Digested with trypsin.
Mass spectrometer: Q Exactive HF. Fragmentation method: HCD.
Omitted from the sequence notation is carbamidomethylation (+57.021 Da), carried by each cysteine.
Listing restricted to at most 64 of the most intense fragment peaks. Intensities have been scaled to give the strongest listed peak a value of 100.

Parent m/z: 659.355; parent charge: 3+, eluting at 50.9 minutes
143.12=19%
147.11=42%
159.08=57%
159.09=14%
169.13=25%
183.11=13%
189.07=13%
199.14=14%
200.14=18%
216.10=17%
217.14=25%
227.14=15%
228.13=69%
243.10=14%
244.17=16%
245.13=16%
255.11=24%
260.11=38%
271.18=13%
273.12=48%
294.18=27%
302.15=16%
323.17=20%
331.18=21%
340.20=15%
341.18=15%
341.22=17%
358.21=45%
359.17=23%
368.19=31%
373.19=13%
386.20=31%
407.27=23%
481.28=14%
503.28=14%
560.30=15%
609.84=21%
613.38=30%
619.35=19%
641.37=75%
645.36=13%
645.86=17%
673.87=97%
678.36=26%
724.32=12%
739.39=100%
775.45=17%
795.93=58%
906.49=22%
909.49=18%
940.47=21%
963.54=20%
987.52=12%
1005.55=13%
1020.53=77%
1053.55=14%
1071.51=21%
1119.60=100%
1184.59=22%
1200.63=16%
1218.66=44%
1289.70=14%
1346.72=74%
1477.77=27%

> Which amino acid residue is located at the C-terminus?
Lysine, symbol K.

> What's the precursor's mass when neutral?
The neutral mass is 1975.043 Da, from (m/z − 1.00728) × 3.

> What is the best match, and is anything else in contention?
SAGGLLMGAVVNMRPDLFK (prob. 99%)

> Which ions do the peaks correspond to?
y1 147.11; b2 159.08; internal MG 189.07; internal VV 199.14; b3 216.10; internal GGL 228.13; b4-18 255.11; internal MGA 260.11; b4 273.12; y2 294.18; internal LMG 302.15; internal GGLL 341.22; a5 358.21; internal MGAV 359.17; b5-18 368.19; internal LMGA 373.19; b5 386.20; y3 407.27; b6-18 481.28; y9^2 560.30; y10^2 609.84; y5 619.35; y11^2 645.36; y11^2 isotope 645.86; y12^2 673.87; y13^2 739.39; y6 775.45; y14^2 795.93; y7 906.49; y17^2 909.49; y8 1020.53; y9 1119.60; b13-17 1184.59; y10 1218.66; y11 1289.70; y12 1346.72; y13 1477.77

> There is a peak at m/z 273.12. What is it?
Peak at m/z 273.12, assigned b4: the first 4 residues (SAGG), charge 1+.